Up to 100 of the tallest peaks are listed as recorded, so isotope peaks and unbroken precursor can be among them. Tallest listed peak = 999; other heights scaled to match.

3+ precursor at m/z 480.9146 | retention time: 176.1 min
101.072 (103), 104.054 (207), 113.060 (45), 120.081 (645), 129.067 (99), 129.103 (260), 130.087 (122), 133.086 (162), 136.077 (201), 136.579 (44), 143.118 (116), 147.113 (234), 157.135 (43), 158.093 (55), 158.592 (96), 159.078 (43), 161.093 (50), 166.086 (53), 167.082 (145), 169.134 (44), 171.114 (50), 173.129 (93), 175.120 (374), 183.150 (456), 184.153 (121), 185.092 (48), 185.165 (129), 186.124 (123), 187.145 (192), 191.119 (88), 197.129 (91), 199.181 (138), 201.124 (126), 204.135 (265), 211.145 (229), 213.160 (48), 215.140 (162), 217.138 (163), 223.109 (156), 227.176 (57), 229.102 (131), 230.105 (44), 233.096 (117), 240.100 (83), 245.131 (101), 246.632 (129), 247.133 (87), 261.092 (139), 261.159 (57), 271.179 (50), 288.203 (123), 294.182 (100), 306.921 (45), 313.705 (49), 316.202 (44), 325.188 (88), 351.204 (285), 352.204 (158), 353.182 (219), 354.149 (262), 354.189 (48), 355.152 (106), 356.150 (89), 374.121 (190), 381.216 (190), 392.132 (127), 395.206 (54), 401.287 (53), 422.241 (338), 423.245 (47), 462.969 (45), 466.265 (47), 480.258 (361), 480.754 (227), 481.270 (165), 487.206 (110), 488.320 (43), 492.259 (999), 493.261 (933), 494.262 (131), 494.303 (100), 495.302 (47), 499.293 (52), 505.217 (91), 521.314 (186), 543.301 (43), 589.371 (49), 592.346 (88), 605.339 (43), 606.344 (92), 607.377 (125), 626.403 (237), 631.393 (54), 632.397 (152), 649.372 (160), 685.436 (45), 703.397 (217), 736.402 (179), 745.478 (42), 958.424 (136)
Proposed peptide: EMMLVTSGAVAFGK
Probability correct: 99%
Mods: none
Monoisotopic mass: 1439.7153 Da
Mass error: +4.7 ppm
Matched intensity: 28%
Bonds covered: 11 of 13
Protein: Delta-1-pyrroline-5-carboxylate synthase (ALDH18A1, P54886)
Position in protein: 111-124
Protein's organism: Homo sapiens
Observed mass: 1439.722 Da
Peak annotations:
ion	m/z
M immonium	104.054
F immonium	120.081
y1-H2O	129.103
y1-NH3	130.087
y1	147.113
y2-H2O	186.124
y2	204.135
a2	233.096
b2	261.092
y5++	261.159
y7++	325.188
y3	351.204
b3-H2O	374.121
b3	392.132
y4	422.241
y4 isotope	423.245
b4-H2O	487.206
b4	505.217
y5	521.314
y6	592.346
y7	649.372
y8	736.402

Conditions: Source species: Homo sapiens. Sample details: material: colorectal tissue, microdissected cells (FFPE); clinical group: cancer. The protease used was trypsin. The fragmentation method was HCD.